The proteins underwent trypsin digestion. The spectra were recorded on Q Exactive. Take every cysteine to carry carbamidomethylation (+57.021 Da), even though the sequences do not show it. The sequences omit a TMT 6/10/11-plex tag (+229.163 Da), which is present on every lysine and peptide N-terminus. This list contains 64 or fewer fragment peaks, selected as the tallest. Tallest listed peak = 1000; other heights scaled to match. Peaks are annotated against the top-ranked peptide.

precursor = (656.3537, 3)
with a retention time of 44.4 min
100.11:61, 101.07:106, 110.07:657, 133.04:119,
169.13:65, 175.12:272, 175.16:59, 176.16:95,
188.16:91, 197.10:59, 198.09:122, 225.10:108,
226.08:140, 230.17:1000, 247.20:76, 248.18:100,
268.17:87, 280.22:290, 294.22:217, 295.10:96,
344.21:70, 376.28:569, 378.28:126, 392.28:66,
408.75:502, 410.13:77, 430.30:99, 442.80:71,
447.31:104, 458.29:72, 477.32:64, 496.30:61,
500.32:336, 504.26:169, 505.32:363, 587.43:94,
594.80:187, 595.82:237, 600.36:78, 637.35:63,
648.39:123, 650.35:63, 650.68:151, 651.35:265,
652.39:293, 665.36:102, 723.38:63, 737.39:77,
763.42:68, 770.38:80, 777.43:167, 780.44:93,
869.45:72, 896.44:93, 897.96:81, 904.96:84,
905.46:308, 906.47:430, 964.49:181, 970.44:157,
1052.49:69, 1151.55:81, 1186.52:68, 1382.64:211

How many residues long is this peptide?
The peptide is 11 residues long.

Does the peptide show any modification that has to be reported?
None to report.

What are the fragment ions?
intact tag at 230.17 | y(1) at 376.28 | b(3) 2+ at 408.75 | b(6) 2+ at 595.82 | y(5) at 777.43 | parent-NH3 3+ at 650.68 | y(4) at 648.39 | imm. C(cam) at 133.04 | y(8) at 1151.55 | b(4) 2+ at 458.29 | b(1) at 344.21 | y(7) at 1052.49 | y(2) at 477.32 | parent-H2O 3+ at 650.35

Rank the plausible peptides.
1) NKDVCDEGNTK	confident

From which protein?
Vitamin D-binding protein (GC, Q3MHN5), residues 330 to 340 (shared; other genes: 1).